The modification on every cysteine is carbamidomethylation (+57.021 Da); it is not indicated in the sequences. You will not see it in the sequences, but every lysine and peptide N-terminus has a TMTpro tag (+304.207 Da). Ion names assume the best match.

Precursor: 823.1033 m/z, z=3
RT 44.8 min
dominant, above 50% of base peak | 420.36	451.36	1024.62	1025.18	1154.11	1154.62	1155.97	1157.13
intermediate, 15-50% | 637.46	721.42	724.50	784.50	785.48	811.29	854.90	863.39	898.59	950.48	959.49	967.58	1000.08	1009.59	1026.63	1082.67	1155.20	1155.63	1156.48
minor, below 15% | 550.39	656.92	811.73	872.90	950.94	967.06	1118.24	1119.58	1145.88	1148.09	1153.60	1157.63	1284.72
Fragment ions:
- y1, 451.36
- y2, 550.39
- y3, 637.46
- y4, 724.50
- y6, 898.59
- y7, 1026.63
- y9, 1284.72
- y12^2, 967.06
- y13^2, 1024.62
- b1, 420.36
- b3, 967.58
- b6^2, 656.92
- b7^2, 721.42
- b8^2, 785.48
- b10^2, 872.90
- b12^2, 959.49
- b10-18^2, 863.39
- b13-18^2, 1000.08
- b12-17^2 or b12-18^2, 950.94
Likeliest peptide: N[Deamidated]DKSEEEQSSSSVK 95%
Mods: deamidation on N1
Molecular formula: C84[13C]21H174N20[15N]6O40
Precursor error: -1.1 ppm
Explained intensity: 42%
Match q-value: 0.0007
Protein's organism: Homo sapiens
Order not shown by the fragments: S4-E5

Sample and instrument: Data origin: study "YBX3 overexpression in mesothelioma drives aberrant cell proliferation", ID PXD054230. Origin (species): Homo sapiens. Recorded for this sample: material: cultured cells; mixed conditions: mesothelioma patient-derived cell lines 7T, 8T, 13T and healthy primary control cells. Proteins were cut into peptides with trypsin. The spectra come from Orbitrap Fusion Lumos, and fragmentation was by CID. Fragments were measured at unit resolution, so match them within 0.5 m/z.